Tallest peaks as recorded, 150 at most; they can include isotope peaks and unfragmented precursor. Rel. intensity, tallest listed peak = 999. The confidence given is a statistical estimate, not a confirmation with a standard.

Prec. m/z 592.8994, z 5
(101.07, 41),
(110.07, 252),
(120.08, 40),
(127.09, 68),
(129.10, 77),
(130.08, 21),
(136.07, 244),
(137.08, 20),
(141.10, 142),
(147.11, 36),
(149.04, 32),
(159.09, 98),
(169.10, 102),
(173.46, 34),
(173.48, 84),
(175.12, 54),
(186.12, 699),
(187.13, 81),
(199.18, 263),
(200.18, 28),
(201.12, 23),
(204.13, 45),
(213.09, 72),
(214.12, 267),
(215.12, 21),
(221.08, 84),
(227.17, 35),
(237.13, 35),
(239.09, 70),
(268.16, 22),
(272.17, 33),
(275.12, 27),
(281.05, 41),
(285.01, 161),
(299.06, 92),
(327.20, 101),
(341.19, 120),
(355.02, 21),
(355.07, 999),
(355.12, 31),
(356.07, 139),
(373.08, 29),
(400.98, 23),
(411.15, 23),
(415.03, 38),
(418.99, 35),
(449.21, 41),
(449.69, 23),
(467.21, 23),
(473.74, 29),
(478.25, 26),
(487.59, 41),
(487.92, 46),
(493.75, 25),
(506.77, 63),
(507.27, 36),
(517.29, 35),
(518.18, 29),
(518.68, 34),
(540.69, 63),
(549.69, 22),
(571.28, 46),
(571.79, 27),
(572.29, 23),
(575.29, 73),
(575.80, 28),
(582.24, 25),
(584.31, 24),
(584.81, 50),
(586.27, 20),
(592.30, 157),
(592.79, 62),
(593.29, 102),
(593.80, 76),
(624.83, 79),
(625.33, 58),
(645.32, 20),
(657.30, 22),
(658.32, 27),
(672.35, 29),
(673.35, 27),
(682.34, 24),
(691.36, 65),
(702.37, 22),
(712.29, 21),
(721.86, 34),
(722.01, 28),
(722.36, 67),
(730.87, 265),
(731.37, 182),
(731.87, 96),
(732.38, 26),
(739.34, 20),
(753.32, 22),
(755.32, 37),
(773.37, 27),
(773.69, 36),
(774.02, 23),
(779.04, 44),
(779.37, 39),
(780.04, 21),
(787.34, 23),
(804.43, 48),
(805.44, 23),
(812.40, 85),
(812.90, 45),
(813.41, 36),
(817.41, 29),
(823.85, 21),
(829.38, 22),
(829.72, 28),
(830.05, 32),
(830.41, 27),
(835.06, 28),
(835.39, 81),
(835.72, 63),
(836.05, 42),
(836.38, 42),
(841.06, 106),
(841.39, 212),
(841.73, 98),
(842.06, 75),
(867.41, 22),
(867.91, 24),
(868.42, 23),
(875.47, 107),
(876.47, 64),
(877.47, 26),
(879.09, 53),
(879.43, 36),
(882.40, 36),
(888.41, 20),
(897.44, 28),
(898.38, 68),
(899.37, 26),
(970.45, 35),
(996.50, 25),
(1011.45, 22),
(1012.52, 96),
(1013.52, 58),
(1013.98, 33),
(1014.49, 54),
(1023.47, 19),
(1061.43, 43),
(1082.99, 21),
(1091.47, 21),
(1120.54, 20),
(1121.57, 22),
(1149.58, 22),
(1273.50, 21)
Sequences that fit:
1) NVIIWGNHSSTQYPDVHHAIVNHHGK (0.99)
Mods: none
Bond coverage: 19 of 25
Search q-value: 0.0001
Source protein: Malate dehydrogenase (ROHU_011259, A0A498LUN9)
Observed mass: 2959.461 Da
Stretches of unproven order: N1-V2, G6-N7, S9-Q12, V21-N22
Ion assignments: 186.12 is a2; 214.12 is b2; 730.87 is y13++; 110.07 is imm H; 136.07 is imm Y; 841.39 is y22+++ M+1; 731.37 is y13++ M+1; 341.19 is y3; 875.47 is y8; 841.06 is y22+++; 327.20 is b3; 159.09 is imm W; 841.73 is y22+++ M+2; 731.87 is y13++ M+2; 1012.52 is y9; 812.40 is y14++; 187.13 is a2 M+1; 624.83 is y11++; 129.10 is y1-H2O; 842.06 is y22+++ M+3; 575.29 is y10++; 722.36 is y13-NH3++; 691.36 is y6; 506.77 is y9++; 625.33 is y11++ M+1; 1013.52 is y9 M+1; 804.43 is y7; 487.92 is y13+++ M+1; 812.90 is y14++ M+1; 204.13 is y2; 779.04 is y21+++; 487.59 is y13+++; 101.07 is imm Q; 779.37 is y21+++ M+1; 147.11 is y1; 813.41 is y14++ M+2; 507.27 is y9++ M+1; 721.86 is y13-H2O++; 1013.98 is y18++; 722.01 is y19+++; 897.44 is b16-H2O++; 732.38 is y13++ M+3; 478.25 is y4; 867.91 is y15-H2O++ M+1; 682.34 is y12++; 868.42 is y15-H2O++ M+2; 805.44 is y7 M+1; 1149.58 is y10; 867.41 is y15-H2O++; 130.08 is y1-NH3; 215.12 is b2 M+1; 137.08 is imm Y M+1

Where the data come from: The sample was prepared from Labeo rohita. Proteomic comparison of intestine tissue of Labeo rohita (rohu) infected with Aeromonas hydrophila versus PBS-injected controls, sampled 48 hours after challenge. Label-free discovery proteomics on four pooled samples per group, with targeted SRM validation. Recorded for this sample: material: intestine tissue; treatment: vehicle (PBS injection); time: 48 hours post infection. Digestion of the proteins employed trypsin. MS instrument: Orbitrap Fusion | fragmentation: HCD.